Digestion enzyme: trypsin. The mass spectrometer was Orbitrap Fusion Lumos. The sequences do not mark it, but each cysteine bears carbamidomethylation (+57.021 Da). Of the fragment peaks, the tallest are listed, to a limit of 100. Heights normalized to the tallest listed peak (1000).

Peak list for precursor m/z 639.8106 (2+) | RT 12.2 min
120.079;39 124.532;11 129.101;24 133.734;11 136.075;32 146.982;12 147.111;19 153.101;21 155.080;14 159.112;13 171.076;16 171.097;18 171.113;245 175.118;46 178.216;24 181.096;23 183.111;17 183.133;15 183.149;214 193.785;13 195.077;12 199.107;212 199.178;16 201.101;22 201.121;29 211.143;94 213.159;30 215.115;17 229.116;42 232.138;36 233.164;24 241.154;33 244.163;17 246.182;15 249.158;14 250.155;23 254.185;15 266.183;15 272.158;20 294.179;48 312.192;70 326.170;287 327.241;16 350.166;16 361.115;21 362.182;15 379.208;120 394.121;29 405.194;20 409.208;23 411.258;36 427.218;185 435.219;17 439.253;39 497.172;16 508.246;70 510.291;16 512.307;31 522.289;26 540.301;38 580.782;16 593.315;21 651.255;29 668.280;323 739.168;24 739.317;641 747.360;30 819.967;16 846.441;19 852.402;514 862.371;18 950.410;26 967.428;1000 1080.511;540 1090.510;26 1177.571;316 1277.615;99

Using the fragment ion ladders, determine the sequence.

The precursor has m/z 639.8106 and charge 2+, which gives a neutral mass of 1277.607 Da.

The y ions, taken from the C-terminus, build up from water plus a proton (19.018):
y1 175.118: +156.100 = R
y2 232.138: +57.020 = G
y3 379.208: +147.070 = F
y4 508.246: +129.038 = E
y5 668.280: +160.034 = C(+57.02)
y6 739.317: +71.037 = A
y7 852.402: +113.085 = L/I
y8 967.428: +115.026 = D
y9 1080.511: +113.083 = L/I
y10 1177.571: +97.060 = P
MH+ - last y ion: 101.04 = T

For the b series, read from the N-terminus and start from a proton (1.007):
b2 199.107: +198.100 = tentatively P + T, order unknown
b3 312.192: +113.085 = L/I
b4 427.218: +115.026 = D
b5 540.301: +113.083 = L/I

With a calculated mass of 1277.607 Da, TPLDLACEFGR is the matched peptide. Note that the steps do not separate L from I.

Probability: 99%
Fragment annotation: 120.079: imm F, 171.113: a2, 175.118: y1, 181.096: b2-H2O, 183.149: internal PL-CO, 199.107: b2, 201.121: internal LD-CO, 211.143: internal PL, 215.115: y2-NH3, 229.116: internal LD, 232.138: y2, 294.179: b3-H2O, 312.192: b3, 326.170: internal PLD, 361.115: internal ACE, 362.182: y3-NH3, 379.208: y3, 409.208: b4-H2O, 427.218: b4, 439.253: internal PLDL, 508.246: y4, 510.291: internal PLDLA, 512.307: a5, 522.289: b5-H2O, 540.301: b5, 651.255: y5-NH3, 668.280: y5, 739.317: y6, 852.402: y7, 950.410: y8-NH3, 967.428: y8, 1080.511: y9, 1177.571: y10